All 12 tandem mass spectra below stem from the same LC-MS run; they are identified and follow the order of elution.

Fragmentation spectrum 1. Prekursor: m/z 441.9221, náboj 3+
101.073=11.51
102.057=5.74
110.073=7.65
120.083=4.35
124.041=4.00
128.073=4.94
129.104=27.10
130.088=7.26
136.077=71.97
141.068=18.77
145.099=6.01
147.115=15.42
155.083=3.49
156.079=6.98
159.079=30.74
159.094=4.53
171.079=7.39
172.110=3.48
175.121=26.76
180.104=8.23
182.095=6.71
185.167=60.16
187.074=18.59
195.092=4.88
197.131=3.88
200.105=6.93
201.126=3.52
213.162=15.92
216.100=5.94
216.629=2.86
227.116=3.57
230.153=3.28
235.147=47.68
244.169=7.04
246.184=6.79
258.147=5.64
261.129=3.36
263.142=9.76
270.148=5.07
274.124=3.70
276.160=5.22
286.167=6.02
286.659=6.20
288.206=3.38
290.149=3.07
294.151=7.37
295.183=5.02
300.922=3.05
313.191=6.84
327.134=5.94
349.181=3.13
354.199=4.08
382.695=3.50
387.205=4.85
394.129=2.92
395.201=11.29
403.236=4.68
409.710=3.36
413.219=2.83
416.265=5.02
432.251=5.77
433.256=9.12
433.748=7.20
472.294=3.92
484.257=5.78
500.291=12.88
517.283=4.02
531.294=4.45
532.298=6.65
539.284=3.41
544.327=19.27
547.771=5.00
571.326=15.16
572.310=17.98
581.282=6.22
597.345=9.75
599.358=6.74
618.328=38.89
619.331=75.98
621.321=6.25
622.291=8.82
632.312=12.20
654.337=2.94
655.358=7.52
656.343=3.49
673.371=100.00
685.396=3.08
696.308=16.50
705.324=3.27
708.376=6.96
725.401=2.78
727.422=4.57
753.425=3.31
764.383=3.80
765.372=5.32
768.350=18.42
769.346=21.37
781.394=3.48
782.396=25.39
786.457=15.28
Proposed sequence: TREIVQIAHEK (90%)
Precursor mass error: +10.4 ppm; Precursor neutral mass: 1322.744 Da
Ions assigned: 129.104 is y1-H2O, 147.115 is y1, 500.291 is b4, 101.073 is imm(Q), 597.345 is y5, 110.073 is imm(H), 130.088 is y1-NH3, 708.376 is y6-NH3, 313.191 is y8 3+, 599.358 is b5, 484.257 is y4, 102.057 is imm(E), 258.147 is y2-H2O, 276.160 is y2, 387.205 is b3, 727.422 is b6, 354.199 is y6-H2O 2+, 472.294 is a4, 413.219 is y3, 725.401 is y6
Another precursor seems to contribute: VYSQLDR [z=2] - 175.121 is y1, 263.142 is b2, 290.149 is y2, 403.236 is y3, 531.294 is y4, 618.328 is y5, 781.394 is y6

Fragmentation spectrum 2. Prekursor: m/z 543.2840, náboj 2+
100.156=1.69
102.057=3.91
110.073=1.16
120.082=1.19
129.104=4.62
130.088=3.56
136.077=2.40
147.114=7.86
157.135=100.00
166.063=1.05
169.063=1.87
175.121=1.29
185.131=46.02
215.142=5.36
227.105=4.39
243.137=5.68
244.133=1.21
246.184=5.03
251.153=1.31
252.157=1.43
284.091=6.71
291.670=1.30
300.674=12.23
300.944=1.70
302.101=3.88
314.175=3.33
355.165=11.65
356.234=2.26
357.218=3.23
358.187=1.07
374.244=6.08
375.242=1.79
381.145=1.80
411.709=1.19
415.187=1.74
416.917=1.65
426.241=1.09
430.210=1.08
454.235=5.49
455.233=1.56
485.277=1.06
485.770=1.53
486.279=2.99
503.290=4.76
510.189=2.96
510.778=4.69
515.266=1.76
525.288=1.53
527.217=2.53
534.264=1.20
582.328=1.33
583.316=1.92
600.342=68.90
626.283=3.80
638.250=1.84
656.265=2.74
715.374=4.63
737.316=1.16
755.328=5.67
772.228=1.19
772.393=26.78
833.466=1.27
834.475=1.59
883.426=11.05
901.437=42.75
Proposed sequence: ALEGDPEQVK (99%)
Precursor mass error: +12.3 ppm; Precursor neutral mass: 1084.553 Da
Ions assigned: 157.135 is a2, 600.342 is y5, 185.131 is b2, 901.437 is y8, 772.393 is y7, 300.674 is y5 2+, 355.165 is int(PEQ), 883.426 is y8-H2O, 147.114 is y1, 284.091 is int(EGD-H2O), 374.244 is y3, 243.137 is int(LE), 454.235 is int(PEQV), 215.142 is int(LE-CO), 246.184 is y2, 503.290 is y4, 715.374 is y6, 129.104 is y1-H2O, 227.105 is int(PE), 102.057 is imm(E), 302.101 is int(EGD), 130.088 is y1-NH3, 314.175 is b3, 357.218 is y3-NH3, 356.234 is y3-H2O, 583.316 is y5-NH3, 415.187 is int(LEGD), 582.328 is y5-H2O, 291.670 is y5-H2O 2+, 358.187 is y6 2+, 485.277 is y4-H2O

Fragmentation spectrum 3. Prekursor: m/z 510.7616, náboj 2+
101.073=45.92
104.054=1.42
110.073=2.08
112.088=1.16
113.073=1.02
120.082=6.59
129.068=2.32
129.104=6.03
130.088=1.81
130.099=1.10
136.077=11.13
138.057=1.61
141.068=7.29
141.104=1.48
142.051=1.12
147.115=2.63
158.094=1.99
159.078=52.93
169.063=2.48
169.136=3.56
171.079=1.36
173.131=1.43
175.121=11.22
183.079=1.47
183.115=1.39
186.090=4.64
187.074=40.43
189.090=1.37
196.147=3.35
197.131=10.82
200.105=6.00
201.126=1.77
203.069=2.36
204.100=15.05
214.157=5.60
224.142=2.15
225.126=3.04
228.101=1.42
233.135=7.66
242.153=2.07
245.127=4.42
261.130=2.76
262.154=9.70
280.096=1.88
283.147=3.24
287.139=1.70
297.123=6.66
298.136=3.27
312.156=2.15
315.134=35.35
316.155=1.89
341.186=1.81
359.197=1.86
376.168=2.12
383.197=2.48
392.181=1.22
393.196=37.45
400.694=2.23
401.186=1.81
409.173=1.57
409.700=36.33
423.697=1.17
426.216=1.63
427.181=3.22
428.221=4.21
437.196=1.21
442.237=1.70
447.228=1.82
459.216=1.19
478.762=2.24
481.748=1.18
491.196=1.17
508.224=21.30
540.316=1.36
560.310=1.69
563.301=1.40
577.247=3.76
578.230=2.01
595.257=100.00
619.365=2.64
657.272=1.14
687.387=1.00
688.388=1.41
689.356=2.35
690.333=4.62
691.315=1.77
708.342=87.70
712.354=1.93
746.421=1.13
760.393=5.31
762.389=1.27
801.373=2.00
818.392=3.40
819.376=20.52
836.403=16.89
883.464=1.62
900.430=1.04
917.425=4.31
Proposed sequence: M[Oxidation]LAEIDNAK (90%)
Precursor mass error: +12.6 ppm; Precursor neutral mass: 1019.509 Da
Ions assigned: 197.131 is b2-CH4SO, 233.135 is a2, 129.104 is y1-H2O, 760.393 is y7, 261.130 is b2, 147.115 is y1, 689.356 is y6, 478.762 is precursor-CH4SO 2+, 447.228 is y4, 130.088 is y1-NH3, 201.126 is y2-NH3, 560.310 is y5, 104.054 is imm(M)
Another precursor seems to contribute: DAQLSDMSR [z=2] - 175.121 is y1, 187.074 is b2, 262.154 is y2, 315.134 is b3, 393.196 is y3, 428.221 is b4, 508.224 is y4, 595.257 is y5, 708.342 is y6, 836.403 is y7

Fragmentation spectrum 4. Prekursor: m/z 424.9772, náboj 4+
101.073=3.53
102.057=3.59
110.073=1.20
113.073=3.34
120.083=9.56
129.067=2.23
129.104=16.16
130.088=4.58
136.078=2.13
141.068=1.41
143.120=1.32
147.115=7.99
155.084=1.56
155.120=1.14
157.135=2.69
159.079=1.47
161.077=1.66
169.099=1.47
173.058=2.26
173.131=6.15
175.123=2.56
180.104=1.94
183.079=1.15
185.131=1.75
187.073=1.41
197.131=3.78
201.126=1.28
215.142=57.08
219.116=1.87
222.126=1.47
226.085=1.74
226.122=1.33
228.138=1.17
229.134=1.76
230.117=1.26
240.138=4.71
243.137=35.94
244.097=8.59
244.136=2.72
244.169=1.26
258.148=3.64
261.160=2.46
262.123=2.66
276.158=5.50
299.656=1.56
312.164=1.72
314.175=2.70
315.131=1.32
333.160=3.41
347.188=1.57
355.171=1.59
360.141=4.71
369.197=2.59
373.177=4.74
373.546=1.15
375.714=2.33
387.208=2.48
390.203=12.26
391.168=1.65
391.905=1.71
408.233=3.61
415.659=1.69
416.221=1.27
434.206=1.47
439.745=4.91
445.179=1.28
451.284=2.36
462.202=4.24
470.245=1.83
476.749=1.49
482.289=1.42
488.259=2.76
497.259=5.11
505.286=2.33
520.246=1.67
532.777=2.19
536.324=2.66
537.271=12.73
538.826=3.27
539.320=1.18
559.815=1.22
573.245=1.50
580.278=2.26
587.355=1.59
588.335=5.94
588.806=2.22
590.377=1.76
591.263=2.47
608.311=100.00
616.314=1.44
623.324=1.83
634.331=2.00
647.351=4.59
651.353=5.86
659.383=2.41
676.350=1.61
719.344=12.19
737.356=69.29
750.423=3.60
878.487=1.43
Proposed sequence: QKFTQADGAVDKFNK (90%)
Precursor mass error: +12.7 ppm; Precursor neutral mass: 1695.880 Da
Ions assigned: 129.104 is y1-H2O, 120.083 is imm(F), 147.115 is y1, 651.353 is y5, 497.259 is y9 2+, 439.745 is y8 2+, 240.138 is b2-NH3, 130.088 is y1-NH3, 408.233 is y3, 750.423 is y6, 101.073 is a1, 488.259 is b4-NH3, 244.136 is b4-H2O 2+, 536.324 is y4, 387.208 is b3-NH3, 261.160 is y2, 375.714 is y6 2+, 505.286 is b4, 532.777 is y10 2+, 634.331 is y5-NH3, 616.314 is b5-NH3, 878.487 is y8

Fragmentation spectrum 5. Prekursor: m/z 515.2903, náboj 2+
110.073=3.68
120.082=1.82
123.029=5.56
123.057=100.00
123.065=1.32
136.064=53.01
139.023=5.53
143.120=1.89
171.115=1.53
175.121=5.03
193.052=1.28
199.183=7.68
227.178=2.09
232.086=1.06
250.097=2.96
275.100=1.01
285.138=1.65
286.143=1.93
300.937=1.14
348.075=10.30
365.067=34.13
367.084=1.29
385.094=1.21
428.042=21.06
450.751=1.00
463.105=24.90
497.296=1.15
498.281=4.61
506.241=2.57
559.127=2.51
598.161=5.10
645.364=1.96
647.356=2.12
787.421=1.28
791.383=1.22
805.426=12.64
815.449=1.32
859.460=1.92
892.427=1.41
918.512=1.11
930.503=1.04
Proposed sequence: VADVAAEVQK (90%)
Precursor mass error: +15.4 ppm; Precursor neutral mass: 1028.566 Da
Ions assigned: 645.364 is y6, 286.143 is b3, 859.460 is y8, 143.120 is a2, 171.115 is b2, 930.503 is y9

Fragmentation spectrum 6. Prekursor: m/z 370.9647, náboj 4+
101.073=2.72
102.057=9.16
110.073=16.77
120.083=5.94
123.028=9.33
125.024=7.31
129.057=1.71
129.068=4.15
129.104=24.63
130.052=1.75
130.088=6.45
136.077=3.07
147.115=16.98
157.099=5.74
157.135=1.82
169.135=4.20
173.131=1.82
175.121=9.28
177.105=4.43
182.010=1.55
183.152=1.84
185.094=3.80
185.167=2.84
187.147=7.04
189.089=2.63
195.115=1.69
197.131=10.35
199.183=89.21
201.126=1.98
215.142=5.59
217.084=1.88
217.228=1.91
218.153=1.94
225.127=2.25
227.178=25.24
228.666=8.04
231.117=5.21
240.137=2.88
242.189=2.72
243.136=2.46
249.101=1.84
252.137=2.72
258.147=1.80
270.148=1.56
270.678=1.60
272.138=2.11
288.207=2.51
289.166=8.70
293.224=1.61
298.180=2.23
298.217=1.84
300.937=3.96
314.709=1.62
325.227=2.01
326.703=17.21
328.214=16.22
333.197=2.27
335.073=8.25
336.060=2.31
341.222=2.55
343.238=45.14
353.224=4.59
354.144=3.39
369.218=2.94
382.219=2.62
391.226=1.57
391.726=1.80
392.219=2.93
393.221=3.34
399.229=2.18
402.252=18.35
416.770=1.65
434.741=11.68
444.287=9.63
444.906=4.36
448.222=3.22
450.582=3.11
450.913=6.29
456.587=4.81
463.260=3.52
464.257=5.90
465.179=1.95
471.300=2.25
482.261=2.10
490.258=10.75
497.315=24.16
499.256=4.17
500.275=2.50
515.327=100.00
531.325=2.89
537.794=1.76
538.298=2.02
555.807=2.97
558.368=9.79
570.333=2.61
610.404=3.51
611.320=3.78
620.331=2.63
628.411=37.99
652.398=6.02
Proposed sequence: LKELESEHLINR (99%)
Precursor mass error: +17.0 ppm; Organism: Leuconostoc gasicomitatum; Precursor neutral mass: 1479.830 Da
Ions assigned: 343.238 is a3, 402.252 is y3, 326.703 is y5 2+, 110.073 is imm(H), 434.741 is y7 2+, 490.258 is y8-H2O 2+, 175.121 is y1, 102.057 is imm(E), 289.166 is y2, 652.398 is y5, 456.587 is y11 3+, 353.224 is b3-H2O, 611.320 is y10-H2O 2+, 354.144 is int(SEH), 555.807 is y9 2+, 242.189 is b2, 620.331 is y10 2+, 382.219 is y6-H2O 2+, 341.222 is int(LIN), 500.275 is int(KELE), 298.180 is b5-H2O 2+, 272.138 is y2-NH3, 391.226 is y6 2+

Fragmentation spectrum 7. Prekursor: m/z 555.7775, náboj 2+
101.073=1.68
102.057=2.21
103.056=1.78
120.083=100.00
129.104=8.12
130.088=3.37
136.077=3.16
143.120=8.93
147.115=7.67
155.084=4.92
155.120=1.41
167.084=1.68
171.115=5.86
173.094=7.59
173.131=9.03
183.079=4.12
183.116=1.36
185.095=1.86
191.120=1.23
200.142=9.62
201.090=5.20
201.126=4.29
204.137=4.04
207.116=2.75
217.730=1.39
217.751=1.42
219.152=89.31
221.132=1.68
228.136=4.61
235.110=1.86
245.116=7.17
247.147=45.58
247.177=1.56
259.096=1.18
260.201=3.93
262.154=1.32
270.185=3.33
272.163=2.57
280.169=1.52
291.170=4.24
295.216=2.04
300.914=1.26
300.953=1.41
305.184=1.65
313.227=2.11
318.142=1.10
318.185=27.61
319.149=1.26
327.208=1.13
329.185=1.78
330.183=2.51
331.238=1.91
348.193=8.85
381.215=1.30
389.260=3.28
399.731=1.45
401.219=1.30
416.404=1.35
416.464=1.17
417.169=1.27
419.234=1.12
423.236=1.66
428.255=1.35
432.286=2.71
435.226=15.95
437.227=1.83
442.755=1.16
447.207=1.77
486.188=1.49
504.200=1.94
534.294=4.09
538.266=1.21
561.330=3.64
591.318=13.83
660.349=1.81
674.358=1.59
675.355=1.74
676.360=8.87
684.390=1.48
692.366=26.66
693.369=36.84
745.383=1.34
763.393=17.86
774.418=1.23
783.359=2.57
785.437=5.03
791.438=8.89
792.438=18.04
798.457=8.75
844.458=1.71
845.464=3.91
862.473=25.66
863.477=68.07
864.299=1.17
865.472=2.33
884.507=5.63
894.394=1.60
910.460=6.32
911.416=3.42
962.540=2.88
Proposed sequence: EAFSDETAIK (99%)
Precursor mass error: +14.7 ppm; Precursor neutral mass: 1109.540 Da
Ions assigned: 120.083 is imm(F), 763.393 is y7, 676.360 is y6, 129.104 is y1-H2O, 147.115 is y1, 173.094 is a2, 910.460 is y8, 201.090 is b2, 183.079 is b2-H2O, 260.201 is y2, 561.330 is y5, 130.088 is y1-NH3, 432.286 is y4, 272.163 is y5-H2O 2+, 102.057 is a1, 313.227 is y3-H2O, 331.238 is y3, 745.383 is y7-H2O, 417.169 is int(DETA)
Another precursor seems to contribute: FVAVTGVSGSGK [z=2] - 204.137 is y2, 247.147 is b2, 291.170 is y3, 318.185 is b3, 348.193 is y4, 435.226 is y5, 534.294 is y6, 591.318 is y7, 692.366 is y8, 791.438 is y9, 862.473 is y10

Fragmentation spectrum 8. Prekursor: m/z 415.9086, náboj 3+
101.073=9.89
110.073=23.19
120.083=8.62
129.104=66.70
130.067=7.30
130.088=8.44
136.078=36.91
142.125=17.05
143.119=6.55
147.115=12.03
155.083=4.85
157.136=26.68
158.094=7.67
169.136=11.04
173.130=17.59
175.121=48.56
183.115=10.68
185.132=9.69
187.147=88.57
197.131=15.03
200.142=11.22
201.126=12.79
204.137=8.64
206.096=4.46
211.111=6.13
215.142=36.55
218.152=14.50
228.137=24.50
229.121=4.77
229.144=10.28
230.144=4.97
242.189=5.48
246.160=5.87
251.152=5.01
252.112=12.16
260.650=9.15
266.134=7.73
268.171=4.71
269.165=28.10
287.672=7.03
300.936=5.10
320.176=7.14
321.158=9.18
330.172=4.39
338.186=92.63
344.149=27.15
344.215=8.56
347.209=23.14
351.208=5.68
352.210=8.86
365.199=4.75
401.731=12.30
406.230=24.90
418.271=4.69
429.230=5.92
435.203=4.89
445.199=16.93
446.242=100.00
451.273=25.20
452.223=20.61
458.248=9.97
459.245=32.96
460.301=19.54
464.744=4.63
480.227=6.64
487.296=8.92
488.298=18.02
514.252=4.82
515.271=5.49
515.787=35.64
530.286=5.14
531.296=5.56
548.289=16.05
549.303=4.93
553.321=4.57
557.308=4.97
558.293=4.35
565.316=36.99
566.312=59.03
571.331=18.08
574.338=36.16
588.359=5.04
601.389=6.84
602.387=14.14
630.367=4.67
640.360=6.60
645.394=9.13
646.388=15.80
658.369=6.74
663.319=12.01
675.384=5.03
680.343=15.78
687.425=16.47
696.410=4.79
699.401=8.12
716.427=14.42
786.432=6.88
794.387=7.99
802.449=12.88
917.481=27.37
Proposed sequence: KPMTLSQLTAR (90%); else ITLDDIKPSSR selected as M+1 (5%)
The fragments do not clearly separate these candidates.
Precursor mass error: +10.3 ppm; Precursor neutral mass: 1244.704 Da
Ions assigned (first sequence): 175.121 is y1, 347.209 is y3, 460.301 is y4, 571.331 is b5, 458.248 is b4, 101.073 is imm(Q), 158.094 is y1-NH3, 786.432 is b7, 658.369 is b6, 640.360 is b6-H2O, 246.160 is y2, 588.359 is y5, 675.384 is y6, 553.321 is b5-H2O
Another precursor seems to contribute: SLHNLDNLYR [z=3] - 201.126 is b2, 338.186 is b3, 451.273 is y3, 565.316 is b5, 680.343 is b6, 794.387 is b7

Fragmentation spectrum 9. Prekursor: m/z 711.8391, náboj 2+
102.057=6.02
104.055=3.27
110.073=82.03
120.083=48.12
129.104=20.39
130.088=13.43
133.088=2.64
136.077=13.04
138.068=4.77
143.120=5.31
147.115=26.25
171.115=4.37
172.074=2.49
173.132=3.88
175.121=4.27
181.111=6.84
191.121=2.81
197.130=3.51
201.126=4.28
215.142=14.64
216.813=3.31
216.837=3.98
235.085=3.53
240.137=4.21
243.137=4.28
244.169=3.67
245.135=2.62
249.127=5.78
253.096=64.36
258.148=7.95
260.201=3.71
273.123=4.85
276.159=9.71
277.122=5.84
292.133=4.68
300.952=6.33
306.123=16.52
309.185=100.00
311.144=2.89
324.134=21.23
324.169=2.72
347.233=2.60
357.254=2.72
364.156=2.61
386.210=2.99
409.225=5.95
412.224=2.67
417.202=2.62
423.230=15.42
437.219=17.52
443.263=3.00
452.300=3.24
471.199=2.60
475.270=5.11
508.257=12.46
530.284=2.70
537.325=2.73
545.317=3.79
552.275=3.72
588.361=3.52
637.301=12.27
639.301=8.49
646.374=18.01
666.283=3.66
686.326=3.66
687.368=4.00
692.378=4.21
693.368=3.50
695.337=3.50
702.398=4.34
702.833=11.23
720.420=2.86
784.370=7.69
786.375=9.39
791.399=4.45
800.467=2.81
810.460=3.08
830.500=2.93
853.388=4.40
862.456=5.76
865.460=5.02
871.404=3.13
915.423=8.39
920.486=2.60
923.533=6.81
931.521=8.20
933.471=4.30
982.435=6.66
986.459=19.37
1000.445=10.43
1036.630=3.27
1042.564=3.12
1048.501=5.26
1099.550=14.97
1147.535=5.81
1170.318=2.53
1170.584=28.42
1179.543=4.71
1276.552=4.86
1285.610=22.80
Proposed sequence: HDALAEFSEFEK (99%)
Precursor mass error: +12.2 ppm; Precursor neutral mass: 1421.664 Da
Ions assigned: 110.073 is imm(H), 253.096 is b2, 120.083 is imm(F), 1170.584 is y10, 147.115 is y1, 1285.610 is y11, 324.134 is b3, 129.104 is y1-H2O, 986.459 is y8, 437.219 is b4, 306.123 is b3-H2O, 423.230 is y3, 1099.550 is y9, 130.088 is y1-NH3, 508.257 is b5, 637.301 is b6, 702.833 is precursor-H2O 2+, 1000.445 is b9, 276.159 is y2, 786.375 is y6, 639.301 is y5, 915.423 is y7, 258.148 is y2-H2O, 784.370 is b7, 982.435 is b9-H2O, 102.057 is imm(E), 409.225 is a4, 277.122 is int(EF), 249.127 is int(EF-CO), 1276.552 is b11, 853.388 is b8-H2O, 552.275 is y4, 235.085 is b2-H2O, 871.404 is b8, 364.156 is int(EFS)

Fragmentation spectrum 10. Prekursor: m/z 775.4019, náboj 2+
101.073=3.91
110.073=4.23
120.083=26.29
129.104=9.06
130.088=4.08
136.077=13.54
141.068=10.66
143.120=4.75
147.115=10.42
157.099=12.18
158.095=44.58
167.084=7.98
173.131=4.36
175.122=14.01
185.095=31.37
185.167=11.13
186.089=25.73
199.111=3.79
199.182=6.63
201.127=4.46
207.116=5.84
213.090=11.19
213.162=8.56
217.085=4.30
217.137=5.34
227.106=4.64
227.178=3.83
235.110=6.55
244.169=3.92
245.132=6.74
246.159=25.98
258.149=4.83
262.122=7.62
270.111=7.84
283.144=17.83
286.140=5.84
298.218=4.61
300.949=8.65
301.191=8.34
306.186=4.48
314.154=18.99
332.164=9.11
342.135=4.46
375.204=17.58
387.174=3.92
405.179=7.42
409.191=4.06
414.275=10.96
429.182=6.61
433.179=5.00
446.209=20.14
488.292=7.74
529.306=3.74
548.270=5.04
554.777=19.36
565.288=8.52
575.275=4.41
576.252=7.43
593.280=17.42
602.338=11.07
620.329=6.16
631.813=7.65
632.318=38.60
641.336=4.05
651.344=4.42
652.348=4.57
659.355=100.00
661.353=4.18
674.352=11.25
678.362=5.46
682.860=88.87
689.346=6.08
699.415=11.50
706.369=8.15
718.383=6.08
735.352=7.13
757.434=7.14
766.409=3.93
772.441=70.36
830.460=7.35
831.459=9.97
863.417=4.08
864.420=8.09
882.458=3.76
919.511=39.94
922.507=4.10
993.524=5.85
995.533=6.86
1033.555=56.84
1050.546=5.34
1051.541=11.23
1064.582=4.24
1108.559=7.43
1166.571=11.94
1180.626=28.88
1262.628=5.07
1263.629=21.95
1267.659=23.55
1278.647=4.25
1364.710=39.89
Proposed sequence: NAPSFNFIGNIEAR (99%)
Precursor mass error: +13.4 ppm; Precursor neutral mass: 1548.789 Da
Ions assigned: 659.355 is y6, 682.860 is y12 2+, 772.441 is y7, 1033.555 is y9, 158.095 is a2, 919.511 is y8, 1364.710 is y12, 185.095 is int(PS), 1180.626 is y10, 120.083 is imm(F), 246.159 is y2, 186.089 is b2, 1267.659 is y11, 446.209 is int(PSFN), 314.154 is int(PSF-H2O), 283.144 is b3, 375.204 is y3, 593.280 is int(PSFNF), 175.122 is y1, 157.099 is int(PS-CO), 674.352 is y12-NH3 2+, 602.338 is y5, 332.164 is int(PSF), 706.369 is int(PSFNFI), 167.084 is int(PS-H2O), 488.292 is y4, 262.122 is int(FN), 235.110 is int(SF), 718.383 is y13 2+, 207.116 is int(SF-CO), 409.191 is int(FNF)

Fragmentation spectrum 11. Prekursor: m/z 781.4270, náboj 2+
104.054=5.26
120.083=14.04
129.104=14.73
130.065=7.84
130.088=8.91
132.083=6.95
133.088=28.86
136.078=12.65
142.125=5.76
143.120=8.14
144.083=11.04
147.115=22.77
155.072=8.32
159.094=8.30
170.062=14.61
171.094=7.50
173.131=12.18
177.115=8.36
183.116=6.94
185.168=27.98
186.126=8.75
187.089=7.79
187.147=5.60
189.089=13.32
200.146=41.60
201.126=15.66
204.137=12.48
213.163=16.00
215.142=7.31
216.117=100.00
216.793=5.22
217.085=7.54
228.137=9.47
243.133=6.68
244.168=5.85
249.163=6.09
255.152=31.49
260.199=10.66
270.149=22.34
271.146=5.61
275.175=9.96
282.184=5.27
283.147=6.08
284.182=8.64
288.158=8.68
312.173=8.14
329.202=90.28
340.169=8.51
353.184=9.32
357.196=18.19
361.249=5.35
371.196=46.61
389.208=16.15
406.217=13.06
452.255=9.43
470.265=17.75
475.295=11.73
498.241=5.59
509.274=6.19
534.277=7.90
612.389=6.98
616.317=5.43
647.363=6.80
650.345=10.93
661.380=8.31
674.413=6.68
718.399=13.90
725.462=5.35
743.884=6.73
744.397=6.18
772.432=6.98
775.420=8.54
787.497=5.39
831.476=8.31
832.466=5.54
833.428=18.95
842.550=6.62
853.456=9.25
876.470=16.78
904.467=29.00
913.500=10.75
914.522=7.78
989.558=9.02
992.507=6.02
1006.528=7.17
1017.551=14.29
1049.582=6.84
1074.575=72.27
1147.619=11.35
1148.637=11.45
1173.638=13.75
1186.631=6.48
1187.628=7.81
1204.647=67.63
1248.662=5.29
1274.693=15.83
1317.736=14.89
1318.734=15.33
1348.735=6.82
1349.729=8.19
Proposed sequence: STVTVGLADALQMAGK (99%)
Precursor mass error: +13.6 ppm; Precursor neutral mass: 1560.839 Da
Ions assigned: 1074.575 is y11, 371.196 is b4-H2O, 904.467 is y9, 147.115 is y1, 270.149 is b3-H2O, 833.428 is y8, 470.265 is b5-H2O, 389.208 is b4, 1274.693 is y13, 129.104 is y1-H2O, 1017.551 is y10, 718.399 is y7, 1173.638 is y12, 189.089 is b2, 406.217 is y4, 204.137 is y2, 275.175 is y3, 130.088 is y1-NH3, 186.126 is y2-H2O, 288.158 is b3, 534.277 is y5, 647.363 is y6, 104.054 is imm(M)

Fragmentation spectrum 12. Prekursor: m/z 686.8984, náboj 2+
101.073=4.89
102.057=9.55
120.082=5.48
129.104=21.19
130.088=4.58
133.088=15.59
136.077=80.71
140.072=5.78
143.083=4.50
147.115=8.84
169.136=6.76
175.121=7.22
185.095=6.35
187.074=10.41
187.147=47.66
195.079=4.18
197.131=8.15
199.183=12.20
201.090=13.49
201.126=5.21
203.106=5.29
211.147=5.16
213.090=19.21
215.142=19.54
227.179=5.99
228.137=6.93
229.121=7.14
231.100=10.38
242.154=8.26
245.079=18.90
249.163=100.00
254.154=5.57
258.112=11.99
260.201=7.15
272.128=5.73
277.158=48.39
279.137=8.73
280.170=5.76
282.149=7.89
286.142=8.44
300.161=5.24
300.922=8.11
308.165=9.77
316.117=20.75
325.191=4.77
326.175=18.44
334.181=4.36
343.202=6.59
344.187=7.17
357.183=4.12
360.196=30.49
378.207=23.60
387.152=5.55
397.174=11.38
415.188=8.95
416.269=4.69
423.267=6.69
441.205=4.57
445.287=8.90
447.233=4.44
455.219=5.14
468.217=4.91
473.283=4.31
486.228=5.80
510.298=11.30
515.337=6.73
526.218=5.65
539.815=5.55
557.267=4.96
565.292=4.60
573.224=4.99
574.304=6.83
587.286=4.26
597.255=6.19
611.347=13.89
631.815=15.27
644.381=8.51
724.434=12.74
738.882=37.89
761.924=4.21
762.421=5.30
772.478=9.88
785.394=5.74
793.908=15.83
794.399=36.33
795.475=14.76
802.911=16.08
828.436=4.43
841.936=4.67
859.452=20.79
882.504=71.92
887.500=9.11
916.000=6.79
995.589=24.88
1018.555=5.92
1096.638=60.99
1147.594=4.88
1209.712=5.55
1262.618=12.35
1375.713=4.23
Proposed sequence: YLTISALTSYLK (99%)
Precursor mass error: +12.6 ppm; Precursor neutral mass: 1371.782 Da
Ions assigned: 249.163 is a2, 136.077 is imm(Y), 882.504 is y8, 1096.638 is y10, 277.158 is b2, 187.147 is int(LT-CO), 360.196 is b3-H2O, 995.589 is y9, 378.207 is b3, 129.104 is y1-H2O, 215.142 is int(LT), 795.475 is y7, 611.347 is y5, 724.434 is y6, 510.298 is y4, 147.115 is y1, 197.131 is int(LT-H2O), 260.201 is y2, 423.267 is y3, 539.815 is y10-H2O 2+, 201.126 is int(IS), 130.088 is y1-NH3, 473.283 is b4-H2O
Another precursor seems to contribute: ETLLQTIDEMDKEVQIR [z=3] - 175.121 is y1, 231.100 is b2, 344.187 is b3, 416.269 is y3, 515.337 is y4, 644.381 is y5, 772.478 is y6, 887.500 is y7, 1147.594 is y9, 1262.618 is y10, 1375.713 is y11

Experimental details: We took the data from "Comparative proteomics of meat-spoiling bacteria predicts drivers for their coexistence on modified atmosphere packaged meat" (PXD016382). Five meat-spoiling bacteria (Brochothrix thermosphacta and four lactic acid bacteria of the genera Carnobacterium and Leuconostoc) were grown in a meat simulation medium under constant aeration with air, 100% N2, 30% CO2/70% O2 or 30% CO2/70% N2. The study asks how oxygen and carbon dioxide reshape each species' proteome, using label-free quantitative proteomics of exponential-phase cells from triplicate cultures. Sample conditions: material: bacterial cells; medium: meat simulation medium; time: exponential growth phase. The sample was digested using trypsin. Acquired on Q Exactive HF-X with HCD.